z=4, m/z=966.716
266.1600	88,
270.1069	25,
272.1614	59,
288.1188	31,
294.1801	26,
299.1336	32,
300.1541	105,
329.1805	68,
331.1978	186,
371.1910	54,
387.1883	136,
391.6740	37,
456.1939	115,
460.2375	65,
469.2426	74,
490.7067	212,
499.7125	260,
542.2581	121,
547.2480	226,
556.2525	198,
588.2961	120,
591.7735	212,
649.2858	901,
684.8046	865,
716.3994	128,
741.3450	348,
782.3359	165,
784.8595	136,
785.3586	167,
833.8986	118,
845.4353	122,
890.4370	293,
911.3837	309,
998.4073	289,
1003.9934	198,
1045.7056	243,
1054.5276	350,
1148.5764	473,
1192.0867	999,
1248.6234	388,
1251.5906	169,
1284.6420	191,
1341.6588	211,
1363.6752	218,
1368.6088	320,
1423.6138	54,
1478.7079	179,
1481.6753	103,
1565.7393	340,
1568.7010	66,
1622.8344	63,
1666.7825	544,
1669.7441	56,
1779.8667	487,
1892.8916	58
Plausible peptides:
1. KHSDNEAESLADALSSTTNILTSDLFEEEKQESPK [firm]
Cleavages seen: 22 of 34
Source protein: PHD finger protein 3 (Phf3, B2RQG2)
Taxon: Mus musculus
Observed mass: 3862.835 Da
Stretches of unproven order: K1-H2, S3-A7, S16-T17, N19-I20, L25-E28, S33-K35
Peak annotations:
* 1192.0867 = y21++
* 649.2858 = b12++
* 684.8046 = b13++
* 1666.7825 = y14
* 1779.8667 = y15
* 1148.5764 = y20++
* 1248.6234 = y22++
* 1054.5276 = y18++
* 741.3450 = b14++
* 1565.7393 = y13
* 1368.6088 = b13
* 911.3837 = b8
* 890.4370 = y15++
* 998.4073 = b9
* 499.7125 = b9++
* 547.2480 = b10-H2O++
* 1363.6752 = y11
* 490.7067 = b9-H2O++
* 591.7735 = b11++
* 1341.6588 = y24++
* 1003.9934 = y17++
* 556.2525 = b10++
* 331.1978 = y3
* 1478.7079 = y12
* 785.3586 = b15++ M+1
* 782.3359 = b7
* 784.8595 = b15++
* 387.1883 = internal-EEK
* 716.3994 = y6
* 845.4353 = y7
* 588.2961 = y5
* 833.8986 = y14++
* 456.1939 = b8++
* 300.1541 = internal-LAD
* 1481.6753 = b14
* 266.1600 = b2
* 329.1805 = internal-TNI
* 1568.7010 = b15
* 460.2375 = y4
* 272.1614 = internal-SLA
* 371.1910 = internal-LADA
* 391.6740 = b7++
* 288.1188 = internal-AES
* 270.1069 = internal-AES-H2O

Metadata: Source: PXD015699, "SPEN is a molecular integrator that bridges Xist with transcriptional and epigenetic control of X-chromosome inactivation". Sample from Mus musculus. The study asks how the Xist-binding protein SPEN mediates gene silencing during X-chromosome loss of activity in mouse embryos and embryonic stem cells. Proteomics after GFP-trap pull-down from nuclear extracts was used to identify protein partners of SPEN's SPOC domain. Conditions of this sample: material: nuclear extract; extract: GFP-trap immunoprecipitate. Digestion protease: trypsin. Spectra were recorded on Q Exactive HF-X using HCD fragmentation.